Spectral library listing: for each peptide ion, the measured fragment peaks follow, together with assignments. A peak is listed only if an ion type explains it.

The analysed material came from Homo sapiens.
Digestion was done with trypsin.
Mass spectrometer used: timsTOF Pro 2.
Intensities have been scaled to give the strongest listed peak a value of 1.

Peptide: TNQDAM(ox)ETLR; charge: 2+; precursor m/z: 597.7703
    518.292 -- 0.132 <y4+>
    565.775 -- 0.121 <prec-CH4SO++>
    665.326 -- 0.465 <y5+>
    719.344 -- 0.402 <y6-NH3+>
    736.362 -- 0.426 <y6+>
    851.398 -- 0.347 <y7+>
    915.444 -- 0.342 <y8-CH4SO+>
    979.444 -- 1.000 <y8+>
ID confidence: 0.99

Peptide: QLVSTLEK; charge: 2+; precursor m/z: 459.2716
    225.122 -- 0.148 <b2-NH3+>
    276.155 -- 0.222 <y2+>
    389.243 -- 0.048 <y3+>
    472.269 -- 0.128 <y4-H2O+>
    490.283 -- 0.170 <y4+>
    511.289 -- 0.070 <b5-H2O+>
    559.298 -- 0.065 <y5-H2O+>
    577.320 -- 1.000 <y5+>
    658.374 -- 0.076 <y6-H2O+>
    676.382 -- 0.978 <y6+>
    753.413 -- 0.125 <b7-H2O+>
ID confidence: 0.99